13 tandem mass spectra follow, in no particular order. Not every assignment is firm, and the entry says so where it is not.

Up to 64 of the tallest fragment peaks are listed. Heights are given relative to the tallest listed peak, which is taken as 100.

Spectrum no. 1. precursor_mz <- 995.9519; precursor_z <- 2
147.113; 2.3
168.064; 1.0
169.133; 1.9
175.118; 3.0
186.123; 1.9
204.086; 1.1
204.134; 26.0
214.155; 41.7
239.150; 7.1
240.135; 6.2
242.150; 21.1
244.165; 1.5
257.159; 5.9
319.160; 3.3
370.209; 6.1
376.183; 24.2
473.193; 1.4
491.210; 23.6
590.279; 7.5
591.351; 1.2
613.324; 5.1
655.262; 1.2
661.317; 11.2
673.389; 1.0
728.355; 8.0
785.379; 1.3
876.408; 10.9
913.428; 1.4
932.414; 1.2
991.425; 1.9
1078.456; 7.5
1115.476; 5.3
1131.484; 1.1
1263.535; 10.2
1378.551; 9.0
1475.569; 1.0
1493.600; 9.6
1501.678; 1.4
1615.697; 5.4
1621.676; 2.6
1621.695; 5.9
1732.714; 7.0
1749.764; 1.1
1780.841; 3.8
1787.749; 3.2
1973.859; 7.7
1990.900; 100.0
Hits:
  [+57.0215]-AIQKDDGQSDSQAVDGDGK - 65%
Annotation: 147.113 [y1], 186.123 [y2-H2O], 204.134 [y2], 214.155 [a2], 242.150 [b2], 257.159 [int QK], 319.160 [y3], 370.209 [b3], 376.183 [y4], 473.193 [y5-H2O], 491.210 [y5], 590.279 [y6], 613.324 [b5], 661.317 [y7], 728.355 [b6], 785.379 [b7], 876.408 [y9], 913.428 [b8], 991.425 [y10], 1078.456 [y11], 1115.476 [b10], 1263.535 [y13], 1378.551 [y14], 1475.569 [y15-H2O], 1493.600 [y15], 1615.697 [b15], 1621.695 [y16], 1732.714 [y17-NH3], 1749.764 [y17], 1787.749 [b17], 1990.900 [prec]

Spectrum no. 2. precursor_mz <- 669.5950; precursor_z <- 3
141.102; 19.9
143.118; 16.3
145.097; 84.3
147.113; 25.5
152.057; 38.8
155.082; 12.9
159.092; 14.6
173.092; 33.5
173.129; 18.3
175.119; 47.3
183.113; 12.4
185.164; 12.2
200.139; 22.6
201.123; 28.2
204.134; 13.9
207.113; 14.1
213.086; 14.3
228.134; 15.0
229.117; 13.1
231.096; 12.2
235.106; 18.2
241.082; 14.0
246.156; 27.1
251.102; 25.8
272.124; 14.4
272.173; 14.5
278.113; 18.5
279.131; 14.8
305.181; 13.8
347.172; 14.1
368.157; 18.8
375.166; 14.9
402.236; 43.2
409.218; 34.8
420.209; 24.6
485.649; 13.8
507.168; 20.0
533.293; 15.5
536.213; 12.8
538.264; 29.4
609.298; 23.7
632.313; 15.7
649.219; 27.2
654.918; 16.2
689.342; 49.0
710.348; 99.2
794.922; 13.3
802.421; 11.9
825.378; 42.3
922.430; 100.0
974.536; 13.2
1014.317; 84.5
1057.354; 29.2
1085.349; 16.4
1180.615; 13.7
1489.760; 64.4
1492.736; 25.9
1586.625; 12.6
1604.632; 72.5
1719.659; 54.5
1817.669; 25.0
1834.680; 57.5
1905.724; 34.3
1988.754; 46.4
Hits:
  TADDGC[+57.0215]LENAPDTAEFSR, carrying a calcium ion in place of two protons (+37.947 Da) at an undetermined site - 90%
Annotation: 145.097 [a2], 155.082 [b2-H2O], 173.092 [b2], 175.119 [y1], 207.113 [int FS-CO], 213.086 [int PD], 235.106 [int FS], 409.218 [y3], 538.264 [y4], 609.298 [y5], 710.348 [y6], 825.378 [y7], 922.430 [y8], 1014.317 [b9], 1057.354 [a10], 1085.349 [b10], 1586.625 [y14-H2O], 1604.632 [y14], 1719.659 [y15], 1817.669 [y16-NH3], 1834.680 [y16], 1905.724 [y17]

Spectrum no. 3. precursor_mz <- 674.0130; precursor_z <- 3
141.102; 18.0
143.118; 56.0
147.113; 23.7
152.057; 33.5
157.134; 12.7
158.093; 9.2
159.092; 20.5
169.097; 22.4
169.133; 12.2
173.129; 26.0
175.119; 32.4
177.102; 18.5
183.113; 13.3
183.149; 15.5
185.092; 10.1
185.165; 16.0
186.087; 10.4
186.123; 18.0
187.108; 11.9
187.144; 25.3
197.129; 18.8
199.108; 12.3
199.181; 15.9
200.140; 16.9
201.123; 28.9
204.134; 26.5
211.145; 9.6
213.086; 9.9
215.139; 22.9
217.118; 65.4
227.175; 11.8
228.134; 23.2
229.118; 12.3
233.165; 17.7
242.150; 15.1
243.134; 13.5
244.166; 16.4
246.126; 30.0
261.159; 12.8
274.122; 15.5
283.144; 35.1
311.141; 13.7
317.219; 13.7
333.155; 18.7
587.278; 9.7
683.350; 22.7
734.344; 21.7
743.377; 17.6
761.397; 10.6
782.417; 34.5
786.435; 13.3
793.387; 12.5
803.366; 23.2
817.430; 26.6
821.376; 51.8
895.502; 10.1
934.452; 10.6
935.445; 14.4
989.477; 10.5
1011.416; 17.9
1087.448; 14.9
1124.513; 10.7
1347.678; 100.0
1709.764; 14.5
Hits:
  DRDVTFSPATIEEELIK[+57.0215] - 40%
Annotation: 186.123 [y1-H2O], 187.108 [y1-NH3], 204.134 [y1], 317.219 [y2], 587.278 [b5], 734.344 [b6], 793.387 [a7], 803.366 [b7-H2O], 817.430 [y6], 821.376 [b7], 989.477 [b9]

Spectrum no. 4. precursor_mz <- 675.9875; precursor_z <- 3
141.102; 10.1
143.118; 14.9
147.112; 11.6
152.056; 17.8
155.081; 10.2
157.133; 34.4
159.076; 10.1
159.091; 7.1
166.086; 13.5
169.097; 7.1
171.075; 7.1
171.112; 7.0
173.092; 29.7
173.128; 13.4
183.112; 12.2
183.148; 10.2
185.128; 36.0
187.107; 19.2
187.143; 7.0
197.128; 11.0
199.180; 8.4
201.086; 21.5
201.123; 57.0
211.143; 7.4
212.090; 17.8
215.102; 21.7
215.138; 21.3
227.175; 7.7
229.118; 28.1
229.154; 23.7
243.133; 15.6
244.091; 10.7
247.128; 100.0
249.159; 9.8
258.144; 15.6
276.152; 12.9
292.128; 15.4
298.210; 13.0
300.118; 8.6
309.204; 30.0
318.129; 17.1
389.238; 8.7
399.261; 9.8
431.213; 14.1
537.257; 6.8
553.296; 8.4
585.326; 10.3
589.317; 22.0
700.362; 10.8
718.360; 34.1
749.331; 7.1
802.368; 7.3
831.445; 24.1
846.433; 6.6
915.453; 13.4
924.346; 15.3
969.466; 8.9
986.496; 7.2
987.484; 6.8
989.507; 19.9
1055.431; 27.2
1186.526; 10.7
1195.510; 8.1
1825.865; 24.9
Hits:
  AEDQELESLSAIEAELEK plus a sodium ion in place of a proton (+21.982 Da), site not determined - 90%
Annotation: 147.112 [y1], 173.092 [a2], 201.086 [b2], 258.144 [y2-H2O], 276.152 [y2], 389.238 [y3], 589.317 [y5], 718.360 [y6], 831.445 [y7], 924.346 [b8], 989.507 [y9], 1195.510 [b11], 1825.865 [y16]

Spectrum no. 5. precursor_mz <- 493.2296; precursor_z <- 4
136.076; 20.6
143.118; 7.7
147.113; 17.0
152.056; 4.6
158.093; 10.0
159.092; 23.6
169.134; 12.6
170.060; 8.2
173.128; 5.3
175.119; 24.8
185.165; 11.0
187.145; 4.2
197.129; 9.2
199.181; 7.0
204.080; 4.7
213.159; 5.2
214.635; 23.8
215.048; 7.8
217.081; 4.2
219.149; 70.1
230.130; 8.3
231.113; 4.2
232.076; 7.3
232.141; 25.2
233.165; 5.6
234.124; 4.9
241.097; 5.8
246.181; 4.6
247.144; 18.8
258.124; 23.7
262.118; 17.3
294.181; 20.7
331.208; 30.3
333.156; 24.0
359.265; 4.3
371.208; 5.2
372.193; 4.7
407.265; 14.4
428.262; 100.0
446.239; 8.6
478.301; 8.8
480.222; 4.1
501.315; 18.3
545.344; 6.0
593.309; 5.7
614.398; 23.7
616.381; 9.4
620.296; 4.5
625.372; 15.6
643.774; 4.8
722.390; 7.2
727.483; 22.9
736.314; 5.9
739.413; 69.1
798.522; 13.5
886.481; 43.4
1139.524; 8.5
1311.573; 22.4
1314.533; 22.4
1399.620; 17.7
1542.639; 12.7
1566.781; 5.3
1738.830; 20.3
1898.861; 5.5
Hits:
  AC[+57.0215]GDSTLTQITAGLDPVGR, carrying a calcium ion in place of two protons (+37.947 Da) at an undetermined site - 40%
Annotation: 158.093 [y1-NH3], 175.119 [y1], 204.080 [a2], 214.635 [y4++], 232.076 [b2], 232.141 [y2], 331.208 [y3], 428.262 [y4], 1314.533 [b13], 1542.639 [b15], 1738.830 [y17], 1898.861 [y18]

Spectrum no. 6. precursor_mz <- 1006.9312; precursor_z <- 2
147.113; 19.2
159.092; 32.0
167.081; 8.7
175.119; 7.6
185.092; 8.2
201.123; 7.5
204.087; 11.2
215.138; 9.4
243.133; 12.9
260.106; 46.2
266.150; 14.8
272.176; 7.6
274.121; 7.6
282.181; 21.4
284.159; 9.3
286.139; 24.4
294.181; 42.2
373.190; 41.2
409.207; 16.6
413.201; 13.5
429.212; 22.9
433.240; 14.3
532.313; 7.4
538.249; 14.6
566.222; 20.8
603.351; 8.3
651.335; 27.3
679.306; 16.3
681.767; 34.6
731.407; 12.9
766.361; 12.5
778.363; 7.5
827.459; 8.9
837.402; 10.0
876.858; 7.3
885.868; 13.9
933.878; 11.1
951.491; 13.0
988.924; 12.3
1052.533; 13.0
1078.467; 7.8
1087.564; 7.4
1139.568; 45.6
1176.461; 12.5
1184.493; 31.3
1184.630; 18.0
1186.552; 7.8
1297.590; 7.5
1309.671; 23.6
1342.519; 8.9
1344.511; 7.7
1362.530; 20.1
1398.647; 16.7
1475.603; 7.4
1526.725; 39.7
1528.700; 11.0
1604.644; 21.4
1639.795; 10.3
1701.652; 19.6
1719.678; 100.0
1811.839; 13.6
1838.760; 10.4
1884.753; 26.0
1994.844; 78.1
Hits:
  IEWLESHQDADIEDFK with a calcium ion in place of two protons (+37.947 Da) (unlocalised) - 90%
Annotation: 147.113 [y1], 159.092 [Imm-W], 215.138 [a2], 243.133 [b2], 294.181 [y2], 409.207 [y3], 429.212 [b3], 538.249 [y4], 651.335 [y5], 681.767 [b11++], 766.361 [y6], 837.402 [y7], 876.858 [y14-H2O++], 885.868 [y14++], 933.878 [b15++], 1176.461 [b9], 1342.519 [y11], 1344.511 [b11-H2O], 1362.530 [b11], 1475.603 [b12], 1604.644 [b13], 1719.678 [b14]

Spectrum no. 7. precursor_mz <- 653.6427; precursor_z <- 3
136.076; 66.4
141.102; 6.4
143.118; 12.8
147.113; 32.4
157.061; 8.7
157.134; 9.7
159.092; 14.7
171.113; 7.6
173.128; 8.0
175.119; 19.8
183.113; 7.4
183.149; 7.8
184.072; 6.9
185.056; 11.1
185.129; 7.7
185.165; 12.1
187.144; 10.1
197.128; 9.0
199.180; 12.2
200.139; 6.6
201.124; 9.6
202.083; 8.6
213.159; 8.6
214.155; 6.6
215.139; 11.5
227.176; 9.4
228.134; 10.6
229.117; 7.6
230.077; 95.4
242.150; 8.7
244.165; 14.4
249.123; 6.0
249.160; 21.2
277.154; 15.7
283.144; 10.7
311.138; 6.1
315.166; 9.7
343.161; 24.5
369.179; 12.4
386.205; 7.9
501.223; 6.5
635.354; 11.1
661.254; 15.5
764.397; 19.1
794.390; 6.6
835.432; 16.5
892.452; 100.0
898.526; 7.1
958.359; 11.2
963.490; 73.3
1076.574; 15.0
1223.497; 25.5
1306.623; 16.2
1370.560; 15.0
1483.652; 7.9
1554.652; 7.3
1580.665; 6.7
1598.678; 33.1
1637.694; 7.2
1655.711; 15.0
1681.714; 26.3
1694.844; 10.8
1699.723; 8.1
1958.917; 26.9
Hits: not identified

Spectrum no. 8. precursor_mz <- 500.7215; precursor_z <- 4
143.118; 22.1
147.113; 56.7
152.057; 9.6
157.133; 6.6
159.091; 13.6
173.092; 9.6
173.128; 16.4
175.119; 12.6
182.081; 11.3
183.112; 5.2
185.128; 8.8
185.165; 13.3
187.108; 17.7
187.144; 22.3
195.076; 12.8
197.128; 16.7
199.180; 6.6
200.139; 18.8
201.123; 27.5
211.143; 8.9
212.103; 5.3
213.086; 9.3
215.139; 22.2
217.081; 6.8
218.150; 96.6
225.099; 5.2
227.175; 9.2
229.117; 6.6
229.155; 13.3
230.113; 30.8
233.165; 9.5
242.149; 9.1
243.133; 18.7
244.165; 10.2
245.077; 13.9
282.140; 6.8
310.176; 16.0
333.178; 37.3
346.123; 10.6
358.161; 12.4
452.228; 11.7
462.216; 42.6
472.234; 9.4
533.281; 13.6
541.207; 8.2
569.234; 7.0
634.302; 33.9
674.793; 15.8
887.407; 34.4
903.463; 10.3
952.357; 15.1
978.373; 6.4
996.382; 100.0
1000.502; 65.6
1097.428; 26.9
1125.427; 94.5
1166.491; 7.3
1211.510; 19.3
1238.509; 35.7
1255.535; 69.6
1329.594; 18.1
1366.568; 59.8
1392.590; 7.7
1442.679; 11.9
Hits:
  TQLEELEDELQATEDAK + a calcium ion in place of two protons (+37.947 Da) (site open) - 90%
Annotation: 147.113 [y1], 173.092 [int AT], 200.139 [y2-H2O], 201.123 [y2-NH3], 212.103 [b2-H2O], 213.086 [b2-NH3], 215.139 [int LE-CO], 217.081 [int ED-CO], 218.150 [y2], 230.113 [b2], 242.149 [int QL], 243.133 [int LE], 245.077 [int ED], 282.140 [y5++], 333.178 [y3], 346.123 [int TED], 358.161 [int LED], 462.216 [y4], 472.234 [b4], 634.302 [y6], 978.373 [b8-H2O], 996.382 [b8], 1097.428 [a9], 1125.427 [b9], 1238.509 [b10], 1366.568 [b11]

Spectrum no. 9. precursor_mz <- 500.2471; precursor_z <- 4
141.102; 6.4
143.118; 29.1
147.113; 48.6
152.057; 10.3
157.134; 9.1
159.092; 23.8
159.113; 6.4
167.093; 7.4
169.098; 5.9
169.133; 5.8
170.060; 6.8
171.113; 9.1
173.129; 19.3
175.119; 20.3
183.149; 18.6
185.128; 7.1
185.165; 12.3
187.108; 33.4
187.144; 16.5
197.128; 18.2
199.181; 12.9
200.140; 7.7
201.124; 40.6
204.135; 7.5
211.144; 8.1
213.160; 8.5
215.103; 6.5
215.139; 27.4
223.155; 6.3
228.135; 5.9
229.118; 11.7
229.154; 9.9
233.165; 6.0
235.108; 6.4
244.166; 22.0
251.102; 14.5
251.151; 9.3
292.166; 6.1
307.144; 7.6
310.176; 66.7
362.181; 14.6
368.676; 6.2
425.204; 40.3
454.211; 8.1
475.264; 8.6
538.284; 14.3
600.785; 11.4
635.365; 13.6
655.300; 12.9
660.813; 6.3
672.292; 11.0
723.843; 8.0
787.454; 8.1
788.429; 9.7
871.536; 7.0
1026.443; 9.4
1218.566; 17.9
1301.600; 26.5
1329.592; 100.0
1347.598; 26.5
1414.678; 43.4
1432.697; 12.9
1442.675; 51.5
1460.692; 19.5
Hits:
  EIHLWFKPEELIDYK plus a calcium ion in place of two protons (+37.947 Da), site not determined - 40%
Annotation: 147.113 [y1], 159.092 [Imm-W], 201.124 [int ID-CO], 215.139 [a2], 223.155 [int IH-CO], 229.118 [int ID], 251.151 [int IH], 292.166 [y2-H2O], 310.176 [y2], 362.181 [b3-H2O], 425.204 [y3], 475.264 [b4-H2O], 538.284 [y4], 600.785 [b9-H2O++], 1026.443 [y8-H2O], 1218.566 [b9], 1301.600 [y10-H2O], 1329.592 [b10-H2O], 1347.598 [b10], 1432.697 [a11], 1442.675 [b11-H2O], 1460.692 [b11]

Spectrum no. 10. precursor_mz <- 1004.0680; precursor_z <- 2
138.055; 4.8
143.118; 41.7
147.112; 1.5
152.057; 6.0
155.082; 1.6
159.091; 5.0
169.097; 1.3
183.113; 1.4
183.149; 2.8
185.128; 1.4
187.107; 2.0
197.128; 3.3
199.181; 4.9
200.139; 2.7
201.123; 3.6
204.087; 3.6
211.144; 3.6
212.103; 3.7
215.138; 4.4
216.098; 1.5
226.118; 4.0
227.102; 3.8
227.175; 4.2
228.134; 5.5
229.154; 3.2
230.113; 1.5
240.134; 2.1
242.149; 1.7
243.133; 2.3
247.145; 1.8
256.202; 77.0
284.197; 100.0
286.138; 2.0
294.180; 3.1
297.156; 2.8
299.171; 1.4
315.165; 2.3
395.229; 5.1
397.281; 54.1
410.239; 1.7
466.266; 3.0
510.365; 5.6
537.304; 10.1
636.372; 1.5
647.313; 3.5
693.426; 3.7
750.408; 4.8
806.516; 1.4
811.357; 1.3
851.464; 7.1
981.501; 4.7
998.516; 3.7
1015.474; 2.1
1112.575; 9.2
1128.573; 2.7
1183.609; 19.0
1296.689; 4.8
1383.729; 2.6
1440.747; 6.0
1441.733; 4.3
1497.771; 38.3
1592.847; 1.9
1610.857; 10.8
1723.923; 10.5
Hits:
  [+57.0215]-ILIIGGSIANFTNVAATFK - 70%
Annotation: 143.118 [a1], 147.112 [y1], 183.113 [int SI-H2O], 185.128 [int IA], 199.181 [int LI-CO], 201.123 [int SI], 216.098 [int TN], 227.175 [int LI], 228.134 [int IGG], 242.149 [int VAA], 256.202 [a2], 284.197 [b2], 294.180 [y2], 297.156 [int TNV-H2O], 299.171 [int IAN], 315.165 [int TNV], 395.229 [y3], 397.281 [b3], 466.266 [y4], 510.365 [b4], 537.304 [y5], 636.372 [y6], 693.426 [b7-H2O], 750.408 [y7], 806.516 [b8-H2O], 851.464 [y8], 981.501 [y9-NH3], 1112.575 [y10], 1183.609 [y11], 1296.689 [y12], 1383.729 [y13], 1440.747 [y14], 1497.771 [y15], 1592.847 [y16-H2O], 1610.857 [y16], 1723.923 [y17]

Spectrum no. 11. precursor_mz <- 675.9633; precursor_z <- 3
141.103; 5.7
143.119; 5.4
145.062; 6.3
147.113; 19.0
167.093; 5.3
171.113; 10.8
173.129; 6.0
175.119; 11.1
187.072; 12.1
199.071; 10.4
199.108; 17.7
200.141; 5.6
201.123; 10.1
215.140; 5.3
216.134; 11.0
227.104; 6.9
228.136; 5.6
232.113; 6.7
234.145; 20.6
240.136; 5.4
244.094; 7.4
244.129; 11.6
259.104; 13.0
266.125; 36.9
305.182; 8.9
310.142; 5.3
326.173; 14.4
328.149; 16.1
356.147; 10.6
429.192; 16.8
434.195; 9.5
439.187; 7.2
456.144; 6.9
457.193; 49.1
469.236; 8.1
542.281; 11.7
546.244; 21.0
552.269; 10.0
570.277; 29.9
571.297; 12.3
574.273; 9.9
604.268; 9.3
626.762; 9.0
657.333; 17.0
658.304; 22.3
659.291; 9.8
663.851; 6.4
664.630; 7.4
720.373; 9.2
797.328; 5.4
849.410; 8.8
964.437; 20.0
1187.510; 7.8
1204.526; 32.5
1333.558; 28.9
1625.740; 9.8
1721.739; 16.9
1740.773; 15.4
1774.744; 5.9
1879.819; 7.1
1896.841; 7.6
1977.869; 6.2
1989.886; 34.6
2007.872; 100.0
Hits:
  EGVDDQESLRPSNQQASK, carrying a calcium ion in place of two protons (+37.947 Da) at an undetermined site - 40%
Annotation: 147.113 [y1], 187.072 [b2], 216.134 [y2-H2O], 234.145 [y2], 305.182 [y3], 657.333 [y6-H2O], 797.328 [b14++], 1774.744 [b16-H2O], 1879.819 [y17-NH3], 1896.841 [y17]

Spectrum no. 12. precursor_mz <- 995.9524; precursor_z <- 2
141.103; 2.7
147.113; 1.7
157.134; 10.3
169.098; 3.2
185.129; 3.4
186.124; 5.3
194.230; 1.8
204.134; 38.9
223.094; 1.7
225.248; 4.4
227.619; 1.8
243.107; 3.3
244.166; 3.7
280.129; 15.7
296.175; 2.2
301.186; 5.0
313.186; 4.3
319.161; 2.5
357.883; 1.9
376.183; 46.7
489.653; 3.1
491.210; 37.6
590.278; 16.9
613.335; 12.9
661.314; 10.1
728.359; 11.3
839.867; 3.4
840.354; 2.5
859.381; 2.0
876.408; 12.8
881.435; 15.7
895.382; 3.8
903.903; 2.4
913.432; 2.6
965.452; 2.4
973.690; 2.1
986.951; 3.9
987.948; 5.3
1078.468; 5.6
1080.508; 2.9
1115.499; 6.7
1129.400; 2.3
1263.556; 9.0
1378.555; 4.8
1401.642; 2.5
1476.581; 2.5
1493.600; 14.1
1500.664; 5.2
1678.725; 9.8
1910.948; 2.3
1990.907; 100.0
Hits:
  AIQK[+57.0215]DDGQSDSQAVDGDGK - 90%
Annotation: 147.113 [y1], 157.134 [a2], 185.129 [b2], 186.124 [y2-H2O], 204.134 [y2], 313.186 [b3], 319.161 [y3], 376.183 [y4], 491.210 [y5], 590.278 [y6], 613.335 [b5], 661.314 [y7], 728.359 [b6], 839.867 [y16++], 859.381 [y9-NH3], 876.408 [y9], 895.382 [y17-NH3++], 903.903 [y17++], 913.432 [b8], 986.951 [prec-H2O++], 1078.468 [y11], 1115.499 [b10], 1263.556 [y13], 1378.555 [y14], 1401.642 [b13], 1476.581 [y15-NH3], 1493.600 [y15], 1678.725 [y16], 1990.907 [prec]

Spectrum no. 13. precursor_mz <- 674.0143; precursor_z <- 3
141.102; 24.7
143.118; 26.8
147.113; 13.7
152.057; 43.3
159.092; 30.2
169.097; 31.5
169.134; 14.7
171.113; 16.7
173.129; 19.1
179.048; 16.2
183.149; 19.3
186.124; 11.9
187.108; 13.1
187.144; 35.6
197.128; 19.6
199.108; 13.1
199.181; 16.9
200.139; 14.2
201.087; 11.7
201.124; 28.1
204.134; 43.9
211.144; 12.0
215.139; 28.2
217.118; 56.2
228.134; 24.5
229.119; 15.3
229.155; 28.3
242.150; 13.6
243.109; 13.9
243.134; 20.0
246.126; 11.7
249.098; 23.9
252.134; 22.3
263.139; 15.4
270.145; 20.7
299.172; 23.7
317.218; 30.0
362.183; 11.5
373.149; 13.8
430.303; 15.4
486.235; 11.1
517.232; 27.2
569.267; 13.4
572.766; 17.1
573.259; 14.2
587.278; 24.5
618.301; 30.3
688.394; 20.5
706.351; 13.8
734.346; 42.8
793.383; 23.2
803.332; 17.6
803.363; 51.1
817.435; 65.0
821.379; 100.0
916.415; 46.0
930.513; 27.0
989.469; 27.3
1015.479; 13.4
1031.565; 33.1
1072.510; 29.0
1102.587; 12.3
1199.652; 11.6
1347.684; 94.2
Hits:
  DRDVTFSPATIEEELIK[+57.0215] - 75%
Annotation: 186.124 [y1-H2O], 187.108 [y1-NH3], 204.134 [y1], 252.134 [int PAT-H2O], 270.145 [int PAT], 317.218 [y2], 430.303 [y3], 486.235 [b4], 569.267 [b5-H2O], 587.278 [b5], 688.394 [y5], 706.351 [a6], 734.346 [b6], 793.383 [a7], 803.363 [b7-H2O], 817.435 [y6], 821.379 [b7], 930.513 [y7], 989.469 [b9], 1031.565 [y8], 1072.510 [b10-H2O], 1199.652 [y10]

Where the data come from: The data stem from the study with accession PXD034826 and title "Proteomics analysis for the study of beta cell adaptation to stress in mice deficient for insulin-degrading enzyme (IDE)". Species: Mus musculus. Digestion: trypsin. Instrument = timsTOF. The software merged each recognised isotope cluster into one peak at charge 1.